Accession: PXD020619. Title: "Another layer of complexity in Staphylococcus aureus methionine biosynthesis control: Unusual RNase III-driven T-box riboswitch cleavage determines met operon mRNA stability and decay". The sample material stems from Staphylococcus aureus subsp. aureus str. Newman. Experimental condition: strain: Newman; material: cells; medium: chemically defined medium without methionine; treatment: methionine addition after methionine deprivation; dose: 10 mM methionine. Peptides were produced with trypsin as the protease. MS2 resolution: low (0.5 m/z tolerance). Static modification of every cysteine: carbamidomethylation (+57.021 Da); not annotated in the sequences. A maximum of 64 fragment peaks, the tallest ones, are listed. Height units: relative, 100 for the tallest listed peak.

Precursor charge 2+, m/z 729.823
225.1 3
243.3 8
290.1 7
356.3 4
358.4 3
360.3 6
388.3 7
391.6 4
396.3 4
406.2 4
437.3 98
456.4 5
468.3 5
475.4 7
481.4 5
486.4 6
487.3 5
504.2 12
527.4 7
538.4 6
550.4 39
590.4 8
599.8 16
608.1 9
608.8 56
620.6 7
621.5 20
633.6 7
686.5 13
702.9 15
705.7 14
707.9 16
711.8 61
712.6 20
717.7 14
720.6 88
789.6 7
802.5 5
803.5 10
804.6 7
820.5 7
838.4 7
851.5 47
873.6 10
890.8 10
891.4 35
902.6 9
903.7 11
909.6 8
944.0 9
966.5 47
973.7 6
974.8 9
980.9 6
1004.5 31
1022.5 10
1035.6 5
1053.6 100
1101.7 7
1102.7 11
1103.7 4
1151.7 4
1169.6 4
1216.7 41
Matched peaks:
- 290.1: y2
- 437.3: y3
- 550.4: y4
- 621.5: y5
- 851.5: y7
- 966.5: y8
- 1053.6: y9
- 527.4: y9^2+
- 1216.7: y10
- 608.8: y10^2+
- 243.3: b2
- 406.2: b3
- 838.4: b7
- 909.6: b8
- 1022.5: b9
- 1169.6: b10
- 1035.6: y9-18
- 225.1: b2-18
- 388.3: b3-18
- 475.4: b4-18
- 590.4: b5-18
- 820.5: b7-18
- 891.4: b8-18
- 1004.5: b9-18
- 1151.7: b10-18
- 720.6: prec-18^2+
Leading candidate: ELYSDDDAIFDR [0.99]
Modified residues: none
Monoisotopic mass: 1457.6311 Da
Cleavages seen: 8 of 11
Protein: 3-isopropylmalate dehydratase large subunit (leuC, A6QIQ5)
Organism: Staphylococcus aureus
Neutral mass: 1457.631 Da